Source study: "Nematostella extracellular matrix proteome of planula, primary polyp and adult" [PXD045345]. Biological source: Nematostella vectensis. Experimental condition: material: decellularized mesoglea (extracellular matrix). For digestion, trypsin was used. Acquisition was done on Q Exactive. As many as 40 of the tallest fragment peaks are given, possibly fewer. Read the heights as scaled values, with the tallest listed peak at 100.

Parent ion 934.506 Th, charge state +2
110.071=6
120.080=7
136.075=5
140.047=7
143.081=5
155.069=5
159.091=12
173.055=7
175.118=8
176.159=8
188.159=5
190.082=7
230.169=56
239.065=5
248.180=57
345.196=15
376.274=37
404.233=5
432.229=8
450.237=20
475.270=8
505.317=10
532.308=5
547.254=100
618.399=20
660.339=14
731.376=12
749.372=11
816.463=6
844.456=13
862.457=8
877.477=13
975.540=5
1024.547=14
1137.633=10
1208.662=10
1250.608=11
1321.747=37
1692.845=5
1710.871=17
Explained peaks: 120.080 imm F, 230.169 tag ion, 345.196 b(1), 376.274 y(1), 404.233 a(2), 432.229 b(2), 505.317 y(2), 547.254 b(3), 618.399 y(3), 660.339 b(4), 731.376 b(5), 816.463 a(6), 844.456 b(6), 877.477 y(6), 1024.547 y(7), 1137.633 y(8), 1208.662 y(9), 1250.608 b(10), 1321.747 y(10)
Suggested sequence: (tmt)-DSN(deam)LALFGSDLEK(tmt) - 0.99
Formula: C77[13C]8H136N16[15N]2O28
Matched intensity: 65%
Backbone bonds with an ion: 10 of 12
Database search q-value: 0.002
Precursor neutral mass: 1866.997 Da
Residues whose order the peaks leave open: G8-D10